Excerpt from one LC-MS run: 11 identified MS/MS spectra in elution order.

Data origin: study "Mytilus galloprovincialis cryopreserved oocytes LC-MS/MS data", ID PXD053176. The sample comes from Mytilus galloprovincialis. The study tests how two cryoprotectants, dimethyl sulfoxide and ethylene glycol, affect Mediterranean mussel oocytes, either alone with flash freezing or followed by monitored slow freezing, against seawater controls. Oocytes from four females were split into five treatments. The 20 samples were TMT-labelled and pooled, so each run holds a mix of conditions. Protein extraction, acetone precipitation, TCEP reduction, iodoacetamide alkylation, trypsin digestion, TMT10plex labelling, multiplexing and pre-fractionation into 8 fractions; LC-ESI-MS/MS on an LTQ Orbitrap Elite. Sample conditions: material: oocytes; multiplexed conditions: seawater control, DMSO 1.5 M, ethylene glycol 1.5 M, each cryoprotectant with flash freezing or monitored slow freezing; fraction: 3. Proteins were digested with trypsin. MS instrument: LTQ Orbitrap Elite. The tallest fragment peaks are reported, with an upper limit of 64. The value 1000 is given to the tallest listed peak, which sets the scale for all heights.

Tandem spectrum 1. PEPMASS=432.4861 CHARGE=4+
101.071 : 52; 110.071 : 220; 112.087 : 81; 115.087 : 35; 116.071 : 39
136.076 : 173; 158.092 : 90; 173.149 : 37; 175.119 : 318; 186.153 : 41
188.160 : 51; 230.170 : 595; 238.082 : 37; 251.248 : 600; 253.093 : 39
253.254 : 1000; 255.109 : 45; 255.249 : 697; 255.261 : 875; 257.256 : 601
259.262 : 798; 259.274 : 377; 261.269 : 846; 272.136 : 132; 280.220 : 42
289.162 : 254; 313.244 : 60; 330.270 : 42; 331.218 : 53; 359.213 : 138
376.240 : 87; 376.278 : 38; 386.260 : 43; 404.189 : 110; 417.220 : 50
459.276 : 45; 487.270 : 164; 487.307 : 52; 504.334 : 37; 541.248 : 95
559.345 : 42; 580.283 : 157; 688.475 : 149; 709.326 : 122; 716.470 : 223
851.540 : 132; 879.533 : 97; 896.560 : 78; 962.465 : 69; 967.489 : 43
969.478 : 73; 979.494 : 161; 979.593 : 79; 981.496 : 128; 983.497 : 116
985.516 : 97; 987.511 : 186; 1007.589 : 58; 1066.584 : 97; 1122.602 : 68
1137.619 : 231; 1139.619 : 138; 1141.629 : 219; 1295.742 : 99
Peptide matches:
1. [TMT6plex]-EQIK[TMT6plex]NDHDNR (good)
Modifications: a TMT 6/10/11-plex tag on the N-terminus and a TMT 6/10/11-plex tag on K4
Intensity explained: 20%
Cleavages seen: 6 of 9
Measured neutral mass: 1725.915 Da
Order not fixed by the main ion series: I3-D6
Assignments: 175.119 is y1; 289.162 is y2; 404.189 is y3; 541.248 is y4; 359.213 is b1; 487.270 is b2; 158.092 is y1-NH3; 272.136 is y2-NH3; 331.218 is a1; 459.276 is a2; 101.071 is immonium Q; 110.071 is immonium H; 112.087 is immonium R-NH3; 230.170 is cleaved tag

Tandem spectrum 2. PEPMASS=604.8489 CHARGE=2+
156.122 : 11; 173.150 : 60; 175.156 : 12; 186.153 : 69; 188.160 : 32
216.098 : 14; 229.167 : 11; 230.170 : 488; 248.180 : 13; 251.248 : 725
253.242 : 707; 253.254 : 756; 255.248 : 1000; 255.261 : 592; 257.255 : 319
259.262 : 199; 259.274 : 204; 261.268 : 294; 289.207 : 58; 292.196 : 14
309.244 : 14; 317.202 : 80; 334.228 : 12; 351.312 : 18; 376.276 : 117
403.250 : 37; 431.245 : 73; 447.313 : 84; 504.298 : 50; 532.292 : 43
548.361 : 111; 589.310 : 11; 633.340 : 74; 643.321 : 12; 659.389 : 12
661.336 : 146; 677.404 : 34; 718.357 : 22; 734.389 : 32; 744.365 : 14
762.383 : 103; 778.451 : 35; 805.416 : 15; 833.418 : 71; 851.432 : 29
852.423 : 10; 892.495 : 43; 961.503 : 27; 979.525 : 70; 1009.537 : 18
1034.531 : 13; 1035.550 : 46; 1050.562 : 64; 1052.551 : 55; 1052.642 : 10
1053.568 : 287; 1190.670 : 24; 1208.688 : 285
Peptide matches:
1. [TMT6plex]-SNTETAK[TMT6plex] (good)
Modifications: a TMT 6/10/11-plex tag on the N-terminus and a TMT 6/10/11-plex tag on K7
Intensity explained: 26%
Cleavages seen: 6 of 6
Measured neutral mass: 1207.683 Da
Order not fixed by the main ion series: none
Assignments: 376.276 is y1; 447.313 is y2; 548.361 is y3; 677.404 is y4; 778.451 is y5; 892.495 is y6; 317.202 is b1; 431.245 is b2; 532.292 is b3; 661.336 is b4; 762.383 is b5; 833.418 is b6; 659.389 is y4-H2O; 643.321 is b4-H2O; 744.365 is b5-H2O; 289.207 is a1; 403.250 is a2; 504.298 is a3; 633.340 is a4; 734.389 is a5; 1208.688 is precursor; 230.170 is cleaved tag

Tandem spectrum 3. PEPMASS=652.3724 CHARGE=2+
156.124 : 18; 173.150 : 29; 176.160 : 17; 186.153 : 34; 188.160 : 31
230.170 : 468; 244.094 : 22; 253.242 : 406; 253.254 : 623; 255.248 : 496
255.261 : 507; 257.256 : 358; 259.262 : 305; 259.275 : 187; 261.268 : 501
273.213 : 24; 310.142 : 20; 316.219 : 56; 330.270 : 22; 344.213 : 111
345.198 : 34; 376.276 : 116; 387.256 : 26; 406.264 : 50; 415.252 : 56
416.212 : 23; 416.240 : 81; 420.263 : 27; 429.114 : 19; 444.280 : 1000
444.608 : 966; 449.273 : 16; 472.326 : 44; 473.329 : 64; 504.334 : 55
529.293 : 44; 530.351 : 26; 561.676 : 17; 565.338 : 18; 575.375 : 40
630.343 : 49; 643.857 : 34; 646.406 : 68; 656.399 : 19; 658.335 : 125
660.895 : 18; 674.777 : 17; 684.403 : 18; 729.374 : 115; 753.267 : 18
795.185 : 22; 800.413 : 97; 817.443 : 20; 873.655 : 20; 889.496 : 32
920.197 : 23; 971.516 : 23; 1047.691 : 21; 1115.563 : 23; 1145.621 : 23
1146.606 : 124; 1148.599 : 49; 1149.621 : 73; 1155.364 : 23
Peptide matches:
1. [TMT6plex]-NANEAAQK[TMT6plex] (good)
Modifications: a TMT 6/10/11-plex tag on the N-terminus and a TMT 6/10/11-plex tag on K8
Intensity explained: 19%
Cleavages seen: 7 of 7
Measured neutral mass: 1302.730 Da
Order not fixed by the main ion series: none
Assignments: 376.276 is y1; 504.334 is y2; 575.375 is y3; 646.406 is y4; 889.496 is y6; 344.213 is b1; 415.252 is b2; 529.293 is b3; 658.335 is b4; 729.374 is b5; 800.413 is b6; 316.219 is a1; 387.256 is a2; 630.343 is a4; 643.857 is precursor-NH3²⁺; 230.170 is cleaved tag

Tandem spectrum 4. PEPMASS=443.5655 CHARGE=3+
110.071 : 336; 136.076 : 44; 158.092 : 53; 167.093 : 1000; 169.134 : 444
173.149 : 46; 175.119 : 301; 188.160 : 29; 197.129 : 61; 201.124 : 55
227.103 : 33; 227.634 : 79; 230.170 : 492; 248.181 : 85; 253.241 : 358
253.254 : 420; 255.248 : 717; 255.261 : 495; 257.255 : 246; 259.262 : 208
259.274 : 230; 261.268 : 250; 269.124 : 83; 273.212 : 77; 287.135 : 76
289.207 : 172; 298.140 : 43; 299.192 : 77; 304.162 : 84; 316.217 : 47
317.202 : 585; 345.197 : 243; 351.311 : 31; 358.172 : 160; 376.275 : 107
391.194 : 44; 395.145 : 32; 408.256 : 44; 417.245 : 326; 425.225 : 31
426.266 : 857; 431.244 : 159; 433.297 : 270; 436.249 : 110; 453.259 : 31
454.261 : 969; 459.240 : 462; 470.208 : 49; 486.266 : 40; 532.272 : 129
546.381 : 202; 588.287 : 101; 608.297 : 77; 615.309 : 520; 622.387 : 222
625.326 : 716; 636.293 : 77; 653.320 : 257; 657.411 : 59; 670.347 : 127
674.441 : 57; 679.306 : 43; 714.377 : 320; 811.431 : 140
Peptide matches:
1. [TMT6plex]-SHPVM[Oxidation]DLER (firm)
Modifications: a TMT 6/10/11-plex tag on the N-terminus and oxidation on M5
Intensity explained: 39%
Cleavages seen: 7 of 8
Measured neutral mass: 1327.675 Da
Order not fixed by the main ion series: P3-V4
Assignments: 175.119 is y1; 304.162 is y2; 417.245 is y3; 532.272 is y4; 679.306 is y5; 317.202 is b1; 454.261 is b2; 227.634 is b2²⁺; 158.092 is y1-NH3; 287.135 is y2-NH3; 615.309 is y5-CH4SO; 714.377 is y6-CH4SO; 811.431 is y7-CH4SO; 436.249 is b2-H2O; 289.207 is a1; 426.266 is a2; 110.071 is immonium H; 230.170 is cleaved tag

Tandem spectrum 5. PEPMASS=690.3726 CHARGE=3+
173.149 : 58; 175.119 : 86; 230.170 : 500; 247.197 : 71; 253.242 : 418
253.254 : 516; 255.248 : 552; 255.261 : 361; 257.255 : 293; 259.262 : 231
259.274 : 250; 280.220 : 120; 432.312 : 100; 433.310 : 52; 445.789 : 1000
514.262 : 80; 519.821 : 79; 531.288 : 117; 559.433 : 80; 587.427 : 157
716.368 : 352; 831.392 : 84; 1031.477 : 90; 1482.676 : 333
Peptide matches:
1. [TMT6plex]-K[TMT6plex]PPEQAEDGQPTSAR (good)
Modifications: a TMT 6/10/11-plex tag on the N-terminus and a TMT 6/10/11-plex tag on K1
Intensity explained: 33%
Cleavages seen: 6 of 14
Measured neutral mass: 2068.096 Da
Order not fixed by the main ion series: P2-Q5, A6-E7, G9-Q10, P11-A14
Assignments: 175.119 is y1; 531.288 is y5; 716.368 is y7; 831.392 is y8; 1031.477 is y10; 1482.676 is y14; 587.427 is b1; 519.821 is b5²⁺; 514.262 is y5-NH3; 559.433 is a1; 230.170 is cleaved tag

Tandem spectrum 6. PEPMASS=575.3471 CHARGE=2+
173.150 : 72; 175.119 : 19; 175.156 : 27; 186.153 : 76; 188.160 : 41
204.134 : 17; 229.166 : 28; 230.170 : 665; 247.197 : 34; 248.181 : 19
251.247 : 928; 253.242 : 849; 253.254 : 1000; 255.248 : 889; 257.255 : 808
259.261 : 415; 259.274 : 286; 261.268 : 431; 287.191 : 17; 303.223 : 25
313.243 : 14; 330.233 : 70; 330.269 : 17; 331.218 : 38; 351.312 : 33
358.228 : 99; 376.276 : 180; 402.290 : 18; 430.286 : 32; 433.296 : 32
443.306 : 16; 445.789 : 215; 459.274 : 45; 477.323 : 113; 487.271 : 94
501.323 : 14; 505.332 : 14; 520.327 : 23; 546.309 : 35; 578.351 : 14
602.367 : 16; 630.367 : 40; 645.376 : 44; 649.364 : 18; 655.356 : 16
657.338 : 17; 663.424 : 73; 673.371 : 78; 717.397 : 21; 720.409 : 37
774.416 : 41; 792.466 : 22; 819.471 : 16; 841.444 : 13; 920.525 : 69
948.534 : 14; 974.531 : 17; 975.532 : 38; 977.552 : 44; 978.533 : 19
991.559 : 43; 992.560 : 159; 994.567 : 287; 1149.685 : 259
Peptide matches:
1. [TMT6plex]-TVAESGK[TMT6plex] (good)
Modifications: a TMT 6/10/11-plex tag on the N-terminus and a TMT 6/10/11-plex tag on K7
Intensity explained: 16%
Cleavages seen: 6 of 6
Measured neutral mass: 1148.680 Da
Order not fixed by the main ion series: none
Assignments: 376.276 is y1; 433.296 is y2; 520.327 is y3; 649.364 is y4; 720.409 is y5; 819.471 is y6; 331.218 is b1; 430.286 is b2; 501.323 is b3; 630.367 is b4; 717.397 is b5; 774.416 is b6; 303.223 is a1; 402.290 is a2; 602.367 is a4; 1149.685 is precursor; 230.170 is cleaved tag

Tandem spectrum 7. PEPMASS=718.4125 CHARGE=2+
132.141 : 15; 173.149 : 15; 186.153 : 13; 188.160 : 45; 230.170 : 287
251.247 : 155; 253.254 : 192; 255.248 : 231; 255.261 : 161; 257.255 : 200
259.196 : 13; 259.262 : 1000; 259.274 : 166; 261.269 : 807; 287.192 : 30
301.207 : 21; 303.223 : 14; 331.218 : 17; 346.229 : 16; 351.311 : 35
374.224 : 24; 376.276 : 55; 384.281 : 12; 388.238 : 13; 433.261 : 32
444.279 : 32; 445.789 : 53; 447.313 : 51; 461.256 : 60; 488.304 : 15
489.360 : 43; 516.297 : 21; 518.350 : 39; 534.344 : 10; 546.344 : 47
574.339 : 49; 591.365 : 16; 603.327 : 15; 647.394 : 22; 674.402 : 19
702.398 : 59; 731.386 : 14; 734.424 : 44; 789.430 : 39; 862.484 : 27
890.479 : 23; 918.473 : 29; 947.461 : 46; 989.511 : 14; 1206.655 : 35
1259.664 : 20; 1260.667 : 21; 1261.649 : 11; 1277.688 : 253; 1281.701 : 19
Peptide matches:
1. [TMT6plex]-TGQSQTDLK[TMT6plex] (good)
Modifications: a TMT 6/10/11-plex tag on the N-terminus and a TMT 6/10/11-plex tag on K9
Intensity explained: 11%
Cleavages seen: 7 of 8
Measured neutral mass: 1434.810 Da
Order not fixed by the main ion series: T6-D7
Assignments: 376.276 is y1; 489.360 is y2; 331.218 is b1; 388.238 is b2; 516.297 is b3; 603.327 is b4; 731.386 is b5; 947.461 is b7; 303.223 is a1; 488.304 is a3; 230.170 is cleaved tag

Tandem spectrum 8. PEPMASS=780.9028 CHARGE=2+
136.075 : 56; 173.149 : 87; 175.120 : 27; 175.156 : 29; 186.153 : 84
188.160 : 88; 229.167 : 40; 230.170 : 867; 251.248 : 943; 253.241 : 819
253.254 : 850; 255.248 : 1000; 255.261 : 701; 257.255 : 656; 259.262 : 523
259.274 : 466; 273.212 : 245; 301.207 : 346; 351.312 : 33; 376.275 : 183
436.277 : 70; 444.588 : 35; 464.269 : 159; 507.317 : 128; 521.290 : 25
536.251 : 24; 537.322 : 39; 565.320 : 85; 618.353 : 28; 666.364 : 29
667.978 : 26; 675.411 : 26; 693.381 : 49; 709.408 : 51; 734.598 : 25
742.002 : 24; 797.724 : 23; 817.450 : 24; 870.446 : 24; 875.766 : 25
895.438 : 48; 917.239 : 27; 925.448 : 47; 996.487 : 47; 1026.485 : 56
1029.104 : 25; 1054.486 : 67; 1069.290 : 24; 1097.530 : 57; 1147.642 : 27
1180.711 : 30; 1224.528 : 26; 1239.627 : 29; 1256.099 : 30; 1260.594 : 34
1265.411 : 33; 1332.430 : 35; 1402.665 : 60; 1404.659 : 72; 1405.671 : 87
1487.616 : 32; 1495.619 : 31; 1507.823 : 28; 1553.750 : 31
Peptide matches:
1. [TMT6plex]-AYTTDSGEMK[TMT6plex] (firm)
Modifications: a TMT 6/10/11-plex tag on the N-terminus and a TMT 6/10/11-plex tag on K10
Intensity explained: 26%
Cleavages seen: 8 of 9
Measured neutral mass: 1559.791 Da
Order not fixed by the main ion series: D5-S6
Assignments: 376.275 is y1; 507.317 is y2; 693.381 is y4; 895.438 is y6; 996.487 is y7; 1097.530 is y8; 1260.594 is y9; 301.207 is b1; 464.269 is b2; 565.320 is b3; 666.364 is b4; 925.448 is b7; 1054.486 is b8; 618.353 is y3-H2O; 273.212 is a1; 436.277 is a2; 537.322 is a3; 136.075 is immonium Y; 230.170 is cleaved tag

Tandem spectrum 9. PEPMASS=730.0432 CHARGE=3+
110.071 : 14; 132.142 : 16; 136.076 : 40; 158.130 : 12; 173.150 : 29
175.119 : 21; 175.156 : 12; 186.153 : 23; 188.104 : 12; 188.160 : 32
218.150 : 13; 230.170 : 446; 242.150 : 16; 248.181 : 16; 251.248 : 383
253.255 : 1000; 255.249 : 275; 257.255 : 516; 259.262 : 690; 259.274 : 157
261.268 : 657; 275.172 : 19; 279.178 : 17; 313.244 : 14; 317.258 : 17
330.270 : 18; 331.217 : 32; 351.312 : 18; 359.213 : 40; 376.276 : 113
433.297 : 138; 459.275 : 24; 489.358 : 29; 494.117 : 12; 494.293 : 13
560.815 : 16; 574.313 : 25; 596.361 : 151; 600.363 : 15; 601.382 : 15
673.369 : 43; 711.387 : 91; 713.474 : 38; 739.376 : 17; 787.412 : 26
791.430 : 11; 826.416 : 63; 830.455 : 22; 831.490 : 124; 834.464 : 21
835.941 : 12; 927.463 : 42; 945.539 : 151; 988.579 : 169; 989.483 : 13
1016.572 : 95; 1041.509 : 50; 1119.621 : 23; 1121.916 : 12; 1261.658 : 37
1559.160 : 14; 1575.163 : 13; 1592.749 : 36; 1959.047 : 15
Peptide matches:
1. [TMT6plex]-EK[TMT6plex]DNAMNTDDYGK[TMT6plex] (firm)
Modifications: a TMT 6/10/11-plex tag on the N-terminus, a TMT 6/10/11-plex tag on K2 and a TMT 6/10/11-plex tag on K13
Intensity explained: 30%
Cleavages seen: 11 of 12
Measured neutral mass: 2187.108 Da
Order not fixed by the main ion series: K2-D3
Assignments: 376.276 is y1; 433.297 is y2; 596.361 is y3; 711.387 is y4; 826.416 is y5; 927.463 is y6; 1041.509 is y7; 359.213 is b1; 831.490 is b3; 945.539 is b4; 1016.572 is b5; 574.313 is b6²⁺; 1261.658 is b7; 739.376 is b9²⁺; 1592.749 is b10; 331.217 is a1; 988.579 is a5; 136.076 is immonium Y; 230.170 is cleaved tag

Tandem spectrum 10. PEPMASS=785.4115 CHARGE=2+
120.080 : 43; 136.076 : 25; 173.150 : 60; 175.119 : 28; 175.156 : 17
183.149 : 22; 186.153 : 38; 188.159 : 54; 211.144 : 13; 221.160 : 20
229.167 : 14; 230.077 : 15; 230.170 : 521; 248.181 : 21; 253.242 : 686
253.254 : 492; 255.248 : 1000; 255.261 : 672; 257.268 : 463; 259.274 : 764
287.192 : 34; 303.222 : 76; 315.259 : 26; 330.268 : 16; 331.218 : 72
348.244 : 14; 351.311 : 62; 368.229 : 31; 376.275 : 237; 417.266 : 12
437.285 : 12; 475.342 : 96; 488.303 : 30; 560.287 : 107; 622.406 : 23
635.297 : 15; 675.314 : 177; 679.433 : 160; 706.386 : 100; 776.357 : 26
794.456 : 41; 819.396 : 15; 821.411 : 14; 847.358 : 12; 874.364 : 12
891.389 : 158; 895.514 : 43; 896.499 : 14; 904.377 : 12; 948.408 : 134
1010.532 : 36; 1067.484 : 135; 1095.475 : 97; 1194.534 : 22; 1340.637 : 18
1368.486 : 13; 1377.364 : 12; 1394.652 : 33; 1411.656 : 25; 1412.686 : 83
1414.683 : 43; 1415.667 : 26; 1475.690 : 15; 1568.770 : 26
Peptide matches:
1. [TMT6plex]-TNDDTDGFVK[TMT6plex] (firm)
Modifications: a TMT 6/10/11-plex tag on the N-terminus and a TMT 6/10/11-plex tag on K10
Intensity explained: 30%
Cleavages seen: 8 of 9
Measured neutral mass: 1568.808 Da
Order not fixed by the main ion series: N2-D3
Assignments: 376.275 is y1; 475.342 is y2; 622.406 is y3; 679.433 is y4; 794.456 is y5; 895.514 is y6; 1010.532 is y7; 331.218 is b1; 560.287 is b3; 675.314 is b4; 776.357 is b5; 891.389 is b6; 948.408 is b7; 1095.475 is b8; 1194.534 is b9; 874.364 is b6-NH3; 303.222 is a1; 417.266 is a2; 1067.484 is a8; 120.080 is immonium F; 230.170 is cleaved tag

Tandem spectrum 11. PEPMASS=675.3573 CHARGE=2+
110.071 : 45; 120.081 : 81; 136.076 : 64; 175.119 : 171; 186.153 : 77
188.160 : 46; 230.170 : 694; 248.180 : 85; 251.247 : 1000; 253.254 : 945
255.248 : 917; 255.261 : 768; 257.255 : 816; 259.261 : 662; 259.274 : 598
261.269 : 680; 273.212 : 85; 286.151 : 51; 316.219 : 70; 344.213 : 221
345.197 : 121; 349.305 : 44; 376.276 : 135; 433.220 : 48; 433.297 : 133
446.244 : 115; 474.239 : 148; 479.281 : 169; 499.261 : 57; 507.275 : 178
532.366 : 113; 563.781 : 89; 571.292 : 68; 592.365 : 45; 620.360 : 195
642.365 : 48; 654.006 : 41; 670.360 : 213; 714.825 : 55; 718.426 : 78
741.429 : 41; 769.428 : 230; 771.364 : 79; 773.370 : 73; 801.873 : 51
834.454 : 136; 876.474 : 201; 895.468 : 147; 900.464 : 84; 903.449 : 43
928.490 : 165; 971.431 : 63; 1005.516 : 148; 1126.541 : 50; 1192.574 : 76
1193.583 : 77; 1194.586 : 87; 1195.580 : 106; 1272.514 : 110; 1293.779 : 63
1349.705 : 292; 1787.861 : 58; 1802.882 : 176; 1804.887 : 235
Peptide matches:
1. [TMT6plex]-DEPVVMFQR (good)
Modifications: a TMT 6/10/11-plex tag on the N-terminus
Intensity explained: 21%
Cleavages seen: 7 of 8
Measured neutral mass: 1348.700 Da
Order not fixed by the main ion series: F7-Q8
Assignments: 175.119 is y1; 876.474 is y7; 1005.516 is y8; 345.197 is b1; 474.239 is b2; 571.292 is b3; 670.360 is b4; 769.428 is b5; 900.464 is b6; 286.151 is y2-NH3; 433.220 is y3-NH3; 446.244 is a2; 642.365 is a4; 741.429 is a5; 1349.705 is precursor; 120.081 is immonium F; 230.170 is cleaved tag